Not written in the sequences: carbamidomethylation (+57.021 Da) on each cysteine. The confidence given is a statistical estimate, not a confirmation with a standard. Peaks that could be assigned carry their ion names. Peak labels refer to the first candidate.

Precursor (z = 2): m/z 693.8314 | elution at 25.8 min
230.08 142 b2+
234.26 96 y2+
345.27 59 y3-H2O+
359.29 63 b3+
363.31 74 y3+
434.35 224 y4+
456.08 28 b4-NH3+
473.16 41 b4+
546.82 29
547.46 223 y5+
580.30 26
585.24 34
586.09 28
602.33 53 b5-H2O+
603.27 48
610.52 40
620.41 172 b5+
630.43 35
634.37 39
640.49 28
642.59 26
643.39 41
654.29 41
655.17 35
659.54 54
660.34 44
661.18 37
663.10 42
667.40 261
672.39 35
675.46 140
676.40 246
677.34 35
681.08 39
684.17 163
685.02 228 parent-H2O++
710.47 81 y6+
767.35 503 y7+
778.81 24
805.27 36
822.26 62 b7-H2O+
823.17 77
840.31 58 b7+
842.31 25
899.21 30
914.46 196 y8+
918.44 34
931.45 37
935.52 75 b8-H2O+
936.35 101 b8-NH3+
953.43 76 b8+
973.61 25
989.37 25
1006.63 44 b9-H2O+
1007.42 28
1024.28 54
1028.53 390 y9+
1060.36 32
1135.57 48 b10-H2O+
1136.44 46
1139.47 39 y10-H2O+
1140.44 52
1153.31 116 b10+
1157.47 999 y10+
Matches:
#1 TQENFGYIAESK - firm
Modified residues: none; Matched intensity: 67%; Neutral mass: 1385.648 Da; Residues whose order the peaks leave open: T1-Q2, S11-K12

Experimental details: Species listed for the study: Acetobacterium wieringae and Anaerotignum neopropionicum DSM 3847. Sample details: strain: Acetobacterium wieringae strain JM + Anaerotignum neopropionicum DSM 3847; material: cell pellet; treatment: carbon monoxide with 20 mM acetate; medium: basal medium with 1 mM formate, 0.1 g/L yeast extract, 20 mM acetate, CO/N2/CO2 (50:30:20) headspace; time: day 15; extract: SDS lysate, in-gel trypsin digest; fraction: gel slice 3. The protease here was trypsin. Instrument: LTQ Orbitrap (fragmentation by CID). Low-resolution MS/MS; allow 0.5 m/z on fragment masses.